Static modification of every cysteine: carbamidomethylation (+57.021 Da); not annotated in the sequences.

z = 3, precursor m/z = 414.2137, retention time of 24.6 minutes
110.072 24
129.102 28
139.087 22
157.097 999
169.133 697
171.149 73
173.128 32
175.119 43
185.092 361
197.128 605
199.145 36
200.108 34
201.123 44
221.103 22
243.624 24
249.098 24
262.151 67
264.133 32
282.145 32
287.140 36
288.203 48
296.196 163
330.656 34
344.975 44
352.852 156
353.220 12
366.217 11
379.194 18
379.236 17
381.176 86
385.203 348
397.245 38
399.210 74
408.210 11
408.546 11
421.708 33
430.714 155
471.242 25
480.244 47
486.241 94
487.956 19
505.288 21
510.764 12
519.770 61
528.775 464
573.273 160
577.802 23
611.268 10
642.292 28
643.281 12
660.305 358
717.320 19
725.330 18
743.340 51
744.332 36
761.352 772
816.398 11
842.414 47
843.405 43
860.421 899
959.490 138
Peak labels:
175.119  y1 +R
262.151  y2 +S
399.210  y3 +H
200.108  y3^2+
486.241  y4 +S
243.624  y4^2+
573.273  y5 +S
287.140  y5^2+
660.305  y6 +S
330.656  y6^2+
761.352  y7 +T
381.176  y7^2+
860.421  y8 +V
430.714  y8^2+
959.490  y9 +V
480.244  y9^2+
528.775  y10^2+ +P
352.852  y10^3+
385.203  y11^3+ +P
185.092  b2 +SP
282.145  b3 +P
642.292  y6-H2O
643.281  y6-NH3
743.340  y7-H2O
744.332  y7-NH3
421.708  y8-H2O^2+
471.242  y9-H2O^2+
519.770  y10-H2O^2+
264.133  b3-H2O
157.097  a2
408.210  precursor-H2O^3+
169.133  int(PV-CO)
171.149  int(VV-CO)
173.128  int(VT-CO)
197.128  int(PV)
199.145  int(VV)
201.123  int(VT)
296.196  int(PVV)
397.245  int(PVVT)
110.072  imm(H)
408.546  precursor-H2O^3+ isotope
Suggested sequence: SPPVVTSSSHSR, 99%
Formula: C51H85N17O19 | Cleavages seen: 11 of 11 | Source protein: Transcription factor SOX-2 (SOX2, P48431) | Precursor neutral mass: 1239.619 Da

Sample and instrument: Sampled organism(s): Homo sapiens. Precursors were fragmented using HCD.